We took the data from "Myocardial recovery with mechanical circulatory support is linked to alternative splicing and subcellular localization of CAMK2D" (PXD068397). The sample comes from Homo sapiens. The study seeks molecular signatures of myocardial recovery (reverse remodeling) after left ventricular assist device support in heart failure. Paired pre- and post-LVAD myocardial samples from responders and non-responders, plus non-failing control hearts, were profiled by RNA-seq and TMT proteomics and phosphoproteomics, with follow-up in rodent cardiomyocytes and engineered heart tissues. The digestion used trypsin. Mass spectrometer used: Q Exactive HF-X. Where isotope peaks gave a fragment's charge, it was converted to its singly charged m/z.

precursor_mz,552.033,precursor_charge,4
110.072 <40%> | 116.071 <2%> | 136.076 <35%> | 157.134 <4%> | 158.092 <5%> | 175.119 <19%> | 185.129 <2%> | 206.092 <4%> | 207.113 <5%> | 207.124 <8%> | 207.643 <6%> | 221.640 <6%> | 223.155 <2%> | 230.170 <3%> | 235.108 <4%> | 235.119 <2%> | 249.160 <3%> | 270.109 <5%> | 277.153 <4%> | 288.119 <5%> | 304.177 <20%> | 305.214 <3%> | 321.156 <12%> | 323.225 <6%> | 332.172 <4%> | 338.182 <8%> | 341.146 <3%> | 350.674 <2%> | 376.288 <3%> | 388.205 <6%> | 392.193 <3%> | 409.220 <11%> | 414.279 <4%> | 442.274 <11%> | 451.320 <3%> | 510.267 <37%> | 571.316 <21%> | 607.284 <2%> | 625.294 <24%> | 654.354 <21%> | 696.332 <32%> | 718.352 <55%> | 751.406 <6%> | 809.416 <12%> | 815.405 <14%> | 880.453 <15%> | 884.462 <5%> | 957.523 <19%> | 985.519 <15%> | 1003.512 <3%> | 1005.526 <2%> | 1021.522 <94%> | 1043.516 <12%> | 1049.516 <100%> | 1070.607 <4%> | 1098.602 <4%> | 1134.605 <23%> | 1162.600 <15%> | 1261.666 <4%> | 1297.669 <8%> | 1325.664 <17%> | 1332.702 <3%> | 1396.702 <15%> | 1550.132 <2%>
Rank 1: [+304.2071]-HEM[+15.9949]PPHIYAIADTAYR
ID confidence: very strong
Other possibilities: nothing close
Formula: C93[13C]7H150N24[15N]2O28S
Theoretical neutral mass: 2204.1009 Da
Interpreted peaks:
110.07	imm(H)
136.08	imm(Y)
157.13	int AI-CO
158.09	y1-NH3
175.12	y1
185.13	int AI
207.11	int YA-CO
207.12	int PH-CO
221.64	b1^2+
235.11	int YA
235.12	int PH
270.11	int ADT-H2O
277.15	b2-H2O^2+
288.12	int ADT
305.21	intact tag
321.16	y2-NH3
332.17	int PPH
338.18	y2
350.67	b3-H2O^2+
388.21	b7^3+
392.19	y3-NH3
409.22	y3
414.28	a1
442.27	b1
510.27	y4
571.32	b2
607.28	y5-H2O
625.29	y5
654.35	b3-CH4SO
696.33	y6
718.35	b3
751.41	b4-CH4SO
809.42	y7
815.41	b4
880.45	y8
985.52	b6-CH4SO
1021.52	a6
1043.52	y9
1049.52	b6
1098.60	b7-CH4SO
1134.61	a7
1162.60	b7
1261.67	b8-CH4SO
1297.67	a8
1325.66	b8
1332.70	b9-CH4SO
1396.70	b9